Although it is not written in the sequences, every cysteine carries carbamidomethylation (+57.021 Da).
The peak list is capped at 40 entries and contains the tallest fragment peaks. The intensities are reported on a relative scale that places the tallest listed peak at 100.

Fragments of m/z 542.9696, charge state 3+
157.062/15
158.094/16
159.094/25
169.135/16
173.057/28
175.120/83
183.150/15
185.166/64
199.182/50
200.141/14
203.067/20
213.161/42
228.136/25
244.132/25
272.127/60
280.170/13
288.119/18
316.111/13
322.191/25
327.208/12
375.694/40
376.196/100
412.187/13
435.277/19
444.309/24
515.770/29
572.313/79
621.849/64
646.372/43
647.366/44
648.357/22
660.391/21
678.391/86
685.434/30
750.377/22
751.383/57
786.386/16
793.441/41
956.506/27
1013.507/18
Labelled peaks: 175.120 y1 +R; 444.309 y3 +RI; 280.170 y4++ +D; 515.770 y8++; 572.313 y9++ +I; 621.849 y10++ +V; 678.391 y11++ +L; 173.057 b2 +DG; 272.127 b3 +V; 158.094 y1-NH3; 786.386 y6-NH3; 1013.507 y8-NH3; 244.132 a3; 327.208 int VIN
Interpretation: DGVLVINIEDDRIR
Probability correct: 99%
Mods: none | Chemical formula: C69H119N21O24 | Error: +8.2 ppm | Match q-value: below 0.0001 | Neutral mass: 1625.887 Da

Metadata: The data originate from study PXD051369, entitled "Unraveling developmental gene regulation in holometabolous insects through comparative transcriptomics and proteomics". The sample was sourced from Bombyx mori. Conditions of this sample: material: whole animal; time: egg, freshly laid (white); stage: egg. Enzyme: trypsin. MS2 spectra: HCD, acquired on Orbitrap Exploris 480.